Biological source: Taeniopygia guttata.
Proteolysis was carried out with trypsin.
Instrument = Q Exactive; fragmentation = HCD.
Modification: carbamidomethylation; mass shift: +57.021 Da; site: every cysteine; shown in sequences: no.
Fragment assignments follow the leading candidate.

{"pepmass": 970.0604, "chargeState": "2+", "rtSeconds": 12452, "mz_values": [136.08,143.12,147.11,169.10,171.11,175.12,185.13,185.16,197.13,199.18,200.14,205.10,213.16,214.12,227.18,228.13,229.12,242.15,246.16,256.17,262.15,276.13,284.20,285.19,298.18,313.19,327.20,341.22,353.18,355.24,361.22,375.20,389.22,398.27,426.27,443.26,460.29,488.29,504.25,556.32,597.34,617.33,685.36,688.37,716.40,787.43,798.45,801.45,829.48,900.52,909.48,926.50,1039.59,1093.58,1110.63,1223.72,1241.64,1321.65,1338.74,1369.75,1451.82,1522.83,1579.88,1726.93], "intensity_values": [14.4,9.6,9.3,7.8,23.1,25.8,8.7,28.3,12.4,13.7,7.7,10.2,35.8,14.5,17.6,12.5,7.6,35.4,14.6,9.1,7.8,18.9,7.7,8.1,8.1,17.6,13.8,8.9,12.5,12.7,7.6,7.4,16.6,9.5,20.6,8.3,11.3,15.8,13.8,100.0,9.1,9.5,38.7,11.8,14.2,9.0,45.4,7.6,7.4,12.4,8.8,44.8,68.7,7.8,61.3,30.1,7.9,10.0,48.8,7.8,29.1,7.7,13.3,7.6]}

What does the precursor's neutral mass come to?
1938.106 Da; that is (m/z − 1.00728) times 2.

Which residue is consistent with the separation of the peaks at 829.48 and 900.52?
The gap is 71.04, which matches alanine (A), residue mass 71.04.

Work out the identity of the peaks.
175.12 y1+ +R | 246.16 y2+ +A | 556.32 y5+ +PNV | 685.36 y6+ +E | 798.45 y7+ +L | 926.50 y8+ +Q | 1039.59 y9+ +L | 1110.63 y10+ +A | 1223.72 y11+ +L | 1338.74 y12+ +D | 1451.82 y13+ +L | 1579.88 y15+ +GA | 1726.93 y16+ +F | 213.16 b2+ +VL | 488.29 b5+ +FGA | 716.40 b7+ +LD | 829.48 b8+ +L | 900.52 b9+ +A | 909.48 y8-NH3+ | 185.16 a2+ | 460.29 a5+ | 143.12 internal VA-CO | 171.11 internal VA | 185.13 internal AL | 205.10 internal FG | 214.12 internal NV | 229.12 internal LD | 242.15 internal LQ | 276.13 internal FGA | 313.19 internal ALQ | 355.24 internal LQL | 389.22 internal LFGA | 426.27 internal LALQ

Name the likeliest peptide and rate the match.
VLFGALDLALQLEPNVAR (confidence 0.90)

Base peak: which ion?
The identity of the m/z 556.32 peak is y5+: the last 5 residues (PNVAR), charge 1+.

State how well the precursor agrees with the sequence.
Calculated m/z 970.0542 implies an error of +6.4 ppm.

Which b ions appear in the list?
b2, b5, b7, b8 and b9.

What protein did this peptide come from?
Sphingomyelin phosphodiesterase (SMPD1, A0A674HLG5), residues 75 to 92.